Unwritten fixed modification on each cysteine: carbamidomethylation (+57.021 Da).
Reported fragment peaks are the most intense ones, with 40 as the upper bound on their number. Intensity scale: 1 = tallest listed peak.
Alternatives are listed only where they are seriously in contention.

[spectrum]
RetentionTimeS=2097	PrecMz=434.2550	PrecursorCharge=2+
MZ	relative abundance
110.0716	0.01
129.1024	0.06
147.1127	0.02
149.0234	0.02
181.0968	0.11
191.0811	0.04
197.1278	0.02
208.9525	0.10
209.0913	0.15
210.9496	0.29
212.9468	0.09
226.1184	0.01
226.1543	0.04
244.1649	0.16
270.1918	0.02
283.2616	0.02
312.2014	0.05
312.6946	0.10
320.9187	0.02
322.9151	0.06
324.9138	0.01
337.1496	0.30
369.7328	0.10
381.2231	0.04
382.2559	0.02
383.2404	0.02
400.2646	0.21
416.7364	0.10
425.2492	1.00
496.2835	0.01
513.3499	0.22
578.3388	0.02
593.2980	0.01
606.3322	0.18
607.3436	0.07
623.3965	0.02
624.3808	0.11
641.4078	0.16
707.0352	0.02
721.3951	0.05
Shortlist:
* EPQLRPK - almost certain
Modifications: none
Molecular formula: C38H66N12O11
Cleavages seen: 6 of 6
Source protein: Testis-expressed protein 35 (TEX35, Q5T0J7)
Residues: 135-141
Taxon: Homo sapiens
Precursor neutral mass: 866.495 Da
Order not fixed by the main ion series: none
Ions assigned: p-H2O²⁺ 425.2492, b3-H2O 337.1496, y4 513.3499, y3 400.2646, b5-H2O 606.3322, y5 641.4078, y2 244.1649, b2-H2O 209.0913, y5-NH3 624.3808, y6²⁺ 369.7328, y5-NH3²⁺ 312.6946, y1-H2O 129.1024, b6 721.3951, y2-H2O 226.1543, y3-H2O 382.2559, y3-NH3 383.2404, y1 147.1127, int LR 270.1918, int PQ 226.1184

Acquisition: Sample source (organism): Homo sapiens. Digestion protease: trypsin. Fragmentation was done with HCD.